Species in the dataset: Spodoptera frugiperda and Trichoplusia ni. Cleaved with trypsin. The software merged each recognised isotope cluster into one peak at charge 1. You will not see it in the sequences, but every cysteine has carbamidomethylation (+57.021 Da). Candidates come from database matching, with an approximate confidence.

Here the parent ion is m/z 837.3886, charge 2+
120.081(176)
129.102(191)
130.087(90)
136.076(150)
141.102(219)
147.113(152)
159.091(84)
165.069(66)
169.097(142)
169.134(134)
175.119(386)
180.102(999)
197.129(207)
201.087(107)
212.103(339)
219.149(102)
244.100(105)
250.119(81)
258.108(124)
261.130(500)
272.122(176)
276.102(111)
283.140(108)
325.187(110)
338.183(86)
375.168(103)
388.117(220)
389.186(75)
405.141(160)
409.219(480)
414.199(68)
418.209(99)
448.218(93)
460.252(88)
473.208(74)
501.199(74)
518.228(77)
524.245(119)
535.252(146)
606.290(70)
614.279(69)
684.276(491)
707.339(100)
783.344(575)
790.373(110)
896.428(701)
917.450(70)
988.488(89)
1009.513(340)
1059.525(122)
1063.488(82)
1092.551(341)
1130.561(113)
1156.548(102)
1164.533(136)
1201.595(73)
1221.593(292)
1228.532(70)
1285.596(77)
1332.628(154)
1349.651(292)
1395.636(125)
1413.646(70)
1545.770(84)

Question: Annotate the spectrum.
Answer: 175.12 y(1) | 338.18 y(2) | 409.22 y(3) | 524.25 y(4) | 684.28 y(5) | 783.34 y(6) | 896.43 y(7) | 1009.51 y(8) | 1156.55 y(9) | 1285.60 y(10) | 1413.65 y(11) | 261.13 b(2) | 389.19 b(3) | 518.23 b(4) | 1092.55 y(9)-CH4SO | 1221.59 y(10)-CH4SO | 1349.65 y(11)-CH4SO | 1395.64 y(11)-H2O | 197.13 b(2)-CH4SO | 325.19 b(3)-CH4SO | 501.20 b(4)-NH3 | 405.14 internal M[Oxidation]QE | 136.08 Imm-Y

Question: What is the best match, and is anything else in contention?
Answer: LM[Oxidation]QEM[Oxidation]ILVCDAYR
P(correct): 0.99

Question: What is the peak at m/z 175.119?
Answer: The peak at m/z 175.119 belongs to y(1), i.e. the last residue (R), charge 1+.

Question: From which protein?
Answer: Coatomer subunit beta (LOC118263235, A0A9R0CVX8, Spodoptera frugiperda), residues 94 to 106; number of other genes with the same peptide: 3.